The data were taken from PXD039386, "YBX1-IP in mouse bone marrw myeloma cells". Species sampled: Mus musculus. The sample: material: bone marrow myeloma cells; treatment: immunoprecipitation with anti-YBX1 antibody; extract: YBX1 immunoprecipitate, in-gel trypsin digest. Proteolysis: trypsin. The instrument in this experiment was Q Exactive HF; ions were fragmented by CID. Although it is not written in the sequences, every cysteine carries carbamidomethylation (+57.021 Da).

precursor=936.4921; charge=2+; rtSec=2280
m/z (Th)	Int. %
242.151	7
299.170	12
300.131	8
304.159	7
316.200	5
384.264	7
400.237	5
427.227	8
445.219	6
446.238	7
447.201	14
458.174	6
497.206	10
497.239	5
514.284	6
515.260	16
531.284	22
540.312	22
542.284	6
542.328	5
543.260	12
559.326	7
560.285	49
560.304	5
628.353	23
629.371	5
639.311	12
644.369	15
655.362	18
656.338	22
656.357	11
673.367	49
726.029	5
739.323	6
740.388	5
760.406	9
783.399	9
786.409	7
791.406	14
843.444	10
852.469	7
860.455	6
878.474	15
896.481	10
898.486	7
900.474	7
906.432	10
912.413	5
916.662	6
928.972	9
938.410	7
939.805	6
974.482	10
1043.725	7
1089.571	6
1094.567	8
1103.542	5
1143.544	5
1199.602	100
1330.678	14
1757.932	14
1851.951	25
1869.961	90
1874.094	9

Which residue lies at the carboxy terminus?
R (arginine).

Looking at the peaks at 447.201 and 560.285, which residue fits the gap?
The spacing of 113.084 matches leucine or isoleucine (L/I), whose residue mass is 113.084.

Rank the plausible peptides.
* NGQFILPPVDYLPENR, probability 99%

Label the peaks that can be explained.
y_10 1199.60
b_5 560.29
b_6 673.37
y_5 628.35
b_6-NH3 656.34
b_6-H2O 655.36
y_4 515.26
y_6 791.41
y_15 1757.93
b_4 447.20
b_5-NH3 543.26
y_7 906.43
b_3 300.13

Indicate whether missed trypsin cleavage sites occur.
None present.

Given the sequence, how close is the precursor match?
The error is +6.4 ppm relative to the theoretical m/z of 936.4862.